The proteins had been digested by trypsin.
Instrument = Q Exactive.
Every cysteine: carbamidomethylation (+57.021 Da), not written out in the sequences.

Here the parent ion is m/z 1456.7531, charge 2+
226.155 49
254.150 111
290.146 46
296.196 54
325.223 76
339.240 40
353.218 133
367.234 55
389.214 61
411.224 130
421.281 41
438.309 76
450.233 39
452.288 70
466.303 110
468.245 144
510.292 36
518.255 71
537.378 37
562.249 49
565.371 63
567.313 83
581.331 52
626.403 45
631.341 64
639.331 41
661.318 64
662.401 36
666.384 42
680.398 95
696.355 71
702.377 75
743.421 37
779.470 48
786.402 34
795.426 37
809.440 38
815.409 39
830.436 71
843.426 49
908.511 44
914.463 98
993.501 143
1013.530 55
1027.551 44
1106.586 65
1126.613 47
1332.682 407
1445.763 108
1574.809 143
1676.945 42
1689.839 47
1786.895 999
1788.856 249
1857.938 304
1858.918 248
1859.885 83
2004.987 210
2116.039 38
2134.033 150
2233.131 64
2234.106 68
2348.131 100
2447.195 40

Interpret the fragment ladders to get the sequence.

Charge 2+ and m/z 1456.7531 put the neutral mass of the precursor at 2911.492 Da.

y series, C-terminal residue first, counted from water plus a proton (19.018):
y2 290.146: +271.128 = possibly D + R (order not shown)
y3 389.214: +99.068 = V
y4 518.255: +129.041 = E
y5 631.341: +113.086 = L/I
y6 702.377: +71.036 = A
y7 830.436: +128.059 = Q
y8 993.501: +163.065 = Y
y9 1106.586: +113.085 = L/I
y11 1332.682: +226.096 = possibly E + P (order not shown)
y12 1445.763: +113.081 = L/I
y13 1574.809: +129.046 = E
y14 1689.839: +115.030 = D
y15 1786.895: +97.056 = P
y16 1857.938: +71.043 = A
y17 2004.987: +147.049 = F
y18 2134.033: +129.046 = E
y20 2348.131: +214.098 = possibly D + V (order not shown)
y21 2447.195: +99.064 = V
Subtract the last y ion from the whole peptide (MH+): 465.30 = residues not identified by this step

b series from the N-terminal end, starting value H+ (1.007):
b? 367.234: +366.227 = residues not identified by this step
b? 466.303: +99.069 = V
b? 565.371: +99.068 = V
b? 680.398: +115.027 = D
b? 779.470: +99.072 = V
b? 908.511: +129.041 = E
b? 1126.613: +218.102 = possibly A + F (order not shown)

That gives [gap 366.227]VVDVEFAPDEL[gap 226.096]LYQALEV[gap 271.128]; these steps do not settle the rest. L stands for leucine or isoleucine, which have the same mass.

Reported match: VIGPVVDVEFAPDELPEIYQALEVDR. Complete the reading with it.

- VIGP: calculated 366.227, observed 366.227
- PE: calculated 226.095, observed 226.096
- DR: calculated 271.128, observed 271.128
Peptide mass: 2911.486 Da (calculated).

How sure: 99%
Peak annotations: 290.146 y(2) | 389.214 y(3) | 518.255 y(4) | 631.341 y(5) | 702.377 y(6) | 830.436 y(7) | 993.501 y(8) | 1106.586 y(9) | 1332.682 y(11) | 1445.763 y(12) | 1574.809 y(13) | 1689.839 y(14) | 1786.895 y(15) | 1857.938 y(16) | 2004.987 y(17) | 2134.033 y(18) | 2348.131 y(20) | 2447.195 y(21) | 367.234 b(4) | 466.303 b(5) | 565.371 b(6) | 680.398 b(7) | 779.470 b(8) | 908.511 b(9) | 1126.613 b(11) | 2116.039 y(18)-H2O | 339.240 a(4) | 438.309 a(5) | 537.378 a(6) | 254.150 int(GPV) | 296.196 int(PVV) | 353.218 int(GPVV) | 411.224 int(PVVD) | 510.292 int(PVVDV) | 639.331 int(PVVDVE)